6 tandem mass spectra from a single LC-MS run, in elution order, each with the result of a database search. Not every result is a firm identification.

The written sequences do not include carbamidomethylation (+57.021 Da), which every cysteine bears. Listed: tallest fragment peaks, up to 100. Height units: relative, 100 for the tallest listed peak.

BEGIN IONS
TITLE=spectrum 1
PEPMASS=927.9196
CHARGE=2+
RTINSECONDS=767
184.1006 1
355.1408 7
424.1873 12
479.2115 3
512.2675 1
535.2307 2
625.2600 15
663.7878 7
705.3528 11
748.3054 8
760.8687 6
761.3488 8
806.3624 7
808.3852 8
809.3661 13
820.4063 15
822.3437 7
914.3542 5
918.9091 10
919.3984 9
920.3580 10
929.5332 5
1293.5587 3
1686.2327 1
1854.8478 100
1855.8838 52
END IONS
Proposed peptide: none found
Neutral mass: 1853.825 Da

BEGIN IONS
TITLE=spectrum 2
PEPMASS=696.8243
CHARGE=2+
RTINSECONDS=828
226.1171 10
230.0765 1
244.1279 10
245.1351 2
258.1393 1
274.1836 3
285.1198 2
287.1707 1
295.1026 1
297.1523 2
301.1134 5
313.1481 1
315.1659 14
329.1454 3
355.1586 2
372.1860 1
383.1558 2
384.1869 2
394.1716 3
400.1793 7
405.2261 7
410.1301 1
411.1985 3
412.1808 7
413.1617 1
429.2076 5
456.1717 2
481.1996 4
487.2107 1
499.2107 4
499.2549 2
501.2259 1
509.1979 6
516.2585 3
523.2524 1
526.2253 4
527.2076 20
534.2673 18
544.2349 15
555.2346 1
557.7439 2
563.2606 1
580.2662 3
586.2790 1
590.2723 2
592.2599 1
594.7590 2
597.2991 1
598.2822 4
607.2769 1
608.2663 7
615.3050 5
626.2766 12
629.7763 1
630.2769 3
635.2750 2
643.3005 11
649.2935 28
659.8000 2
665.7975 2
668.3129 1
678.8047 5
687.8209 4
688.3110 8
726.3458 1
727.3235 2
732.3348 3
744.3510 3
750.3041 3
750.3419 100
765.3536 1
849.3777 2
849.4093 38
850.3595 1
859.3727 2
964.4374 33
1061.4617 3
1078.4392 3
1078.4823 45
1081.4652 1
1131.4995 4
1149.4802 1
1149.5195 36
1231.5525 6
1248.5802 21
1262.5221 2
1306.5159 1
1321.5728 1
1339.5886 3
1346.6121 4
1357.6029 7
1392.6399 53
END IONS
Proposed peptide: not identified
Neutral mass: 1391.634 Da

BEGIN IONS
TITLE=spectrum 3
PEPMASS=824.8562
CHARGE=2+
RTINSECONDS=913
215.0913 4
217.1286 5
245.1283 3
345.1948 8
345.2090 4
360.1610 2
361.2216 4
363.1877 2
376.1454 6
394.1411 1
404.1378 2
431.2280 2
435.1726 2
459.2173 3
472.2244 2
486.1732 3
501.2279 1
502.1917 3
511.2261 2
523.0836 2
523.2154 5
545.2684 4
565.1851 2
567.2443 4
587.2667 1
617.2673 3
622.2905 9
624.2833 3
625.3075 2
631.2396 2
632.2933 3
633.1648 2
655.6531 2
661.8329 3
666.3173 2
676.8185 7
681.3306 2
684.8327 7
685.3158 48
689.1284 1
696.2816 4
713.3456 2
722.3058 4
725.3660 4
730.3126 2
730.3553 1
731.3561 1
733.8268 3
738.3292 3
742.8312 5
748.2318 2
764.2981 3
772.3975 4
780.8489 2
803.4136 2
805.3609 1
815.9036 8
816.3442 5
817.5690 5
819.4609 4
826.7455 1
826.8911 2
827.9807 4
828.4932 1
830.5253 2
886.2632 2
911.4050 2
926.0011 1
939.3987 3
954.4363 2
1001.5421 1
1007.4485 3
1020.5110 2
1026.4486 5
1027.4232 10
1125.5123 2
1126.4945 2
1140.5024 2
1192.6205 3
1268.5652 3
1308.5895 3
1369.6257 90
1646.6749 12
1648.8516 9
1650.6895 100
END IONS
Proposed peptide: no confident match
Neutral mass: 1647.698 Da

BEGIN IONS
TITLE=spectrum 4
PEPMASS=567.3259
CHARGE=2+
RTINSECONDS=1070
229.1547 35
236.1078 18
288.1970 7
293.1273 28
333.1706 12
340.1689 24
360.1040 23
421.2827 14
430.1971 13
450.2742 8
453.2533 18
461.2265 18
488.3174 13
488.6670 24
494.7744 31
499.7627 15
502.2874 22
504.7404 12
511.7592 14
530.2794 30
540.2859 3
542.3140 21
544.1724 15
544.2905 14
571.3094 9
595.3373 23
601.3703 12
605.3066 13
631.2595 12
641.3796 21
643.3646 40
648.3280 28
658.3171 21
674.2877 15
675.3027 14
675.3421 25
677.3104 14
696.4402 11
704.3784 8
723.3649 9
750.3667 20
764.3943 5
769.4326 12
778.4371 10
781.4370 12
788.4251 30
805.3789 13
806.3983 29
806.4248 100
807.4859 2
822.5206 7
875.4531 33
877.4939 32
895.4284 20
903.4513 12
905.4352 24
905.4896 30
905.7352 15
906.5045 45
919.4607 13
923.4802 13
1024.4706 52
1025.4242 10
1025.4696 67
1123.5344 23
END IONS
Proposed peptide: no reliable match
Neutral mass: 1132.637 Da

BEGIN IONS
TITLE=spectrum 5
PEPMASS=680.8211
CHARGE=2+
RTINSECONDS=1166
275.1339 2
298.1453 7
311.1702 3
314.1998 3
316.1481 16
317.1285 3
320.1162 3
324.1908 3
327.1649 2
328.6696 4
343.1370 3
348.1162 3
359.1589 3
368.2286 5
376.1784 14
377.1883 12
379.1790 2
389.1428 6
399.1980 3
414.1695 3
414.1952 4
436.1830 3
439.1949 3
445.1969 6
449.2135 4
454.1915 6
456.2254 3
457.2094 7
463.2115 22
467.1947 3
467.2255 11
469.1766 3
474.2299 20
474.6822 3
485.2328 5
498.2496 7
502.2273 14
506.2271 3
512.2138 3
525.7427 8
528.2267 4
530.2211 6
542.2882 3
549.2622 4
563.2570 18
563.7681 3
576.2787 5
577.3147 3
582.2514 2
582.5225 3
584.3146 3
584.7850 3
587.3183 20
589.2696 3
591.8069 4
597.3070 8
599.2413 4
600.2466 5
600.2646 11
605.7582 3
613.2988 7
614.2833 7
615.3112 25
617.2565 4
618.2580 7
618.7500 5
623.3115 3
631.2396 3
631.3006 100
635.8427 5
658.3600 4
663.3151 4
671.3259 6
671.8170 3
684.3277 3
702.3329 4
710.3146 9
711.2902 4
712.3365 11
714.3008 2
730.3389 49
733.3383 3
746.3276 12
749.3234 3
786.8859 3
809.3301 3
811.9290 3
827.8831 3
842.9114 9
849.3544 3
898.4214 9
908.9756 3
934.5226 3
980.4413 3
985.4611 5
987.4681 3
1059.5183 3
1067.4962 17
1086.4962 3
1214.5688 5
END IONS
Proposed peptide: no reliable match
Neutral mass: 1359.628 Da

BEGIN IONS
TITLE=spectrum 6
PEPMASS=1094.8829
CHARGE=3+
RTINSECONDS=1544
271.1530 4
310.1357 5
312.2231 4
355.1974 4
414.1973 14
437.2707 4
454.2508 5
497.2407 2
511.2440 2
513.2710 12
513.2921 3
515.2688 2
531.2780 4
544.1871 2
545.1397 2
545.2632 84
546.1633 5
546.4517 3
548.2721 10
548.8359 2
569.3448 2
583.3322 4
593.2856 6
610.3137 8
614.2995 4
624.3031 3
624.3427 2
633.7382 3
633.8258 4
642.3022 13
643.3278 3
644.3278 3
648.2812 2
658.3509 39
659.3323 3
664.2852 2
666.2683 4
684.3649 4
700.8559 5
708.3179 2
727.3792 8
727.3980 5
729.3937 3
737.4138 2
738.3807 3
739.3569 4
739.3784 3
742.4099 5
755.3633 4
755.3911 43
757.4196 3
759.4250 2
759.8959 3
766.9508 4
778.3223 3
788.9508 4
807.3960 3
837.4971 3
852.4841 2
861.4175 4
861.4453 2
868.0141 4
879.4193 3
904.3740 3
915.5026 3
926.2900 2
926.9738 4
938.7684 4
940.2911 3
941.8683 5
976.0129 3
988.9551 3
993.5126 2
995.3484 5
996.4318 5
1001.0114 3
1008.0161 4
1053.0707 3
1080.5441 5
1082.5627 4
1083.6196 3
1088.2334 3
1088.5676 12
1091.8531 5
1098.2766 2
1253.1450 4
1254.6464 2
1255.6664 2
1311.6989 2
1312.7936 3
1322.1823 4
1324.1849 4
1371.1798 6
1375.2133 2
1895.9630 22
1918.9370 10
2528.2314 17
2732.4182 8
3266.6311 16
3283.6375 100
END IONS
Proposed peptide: no reliable match
Neutral mass: 3281.627 Da

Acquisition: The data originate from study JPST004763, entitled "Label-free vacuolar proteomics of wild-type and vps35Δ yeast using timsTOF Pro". The specimen is from Saccharomyces cerevisiae. Recorded for this sample: strain: BY4741; material: isolated vacuoles; genotype: vps35 deletion; time: stationary phase. Enzyme used for proteolysis: trypsin. Recorded on timsTOF Pro.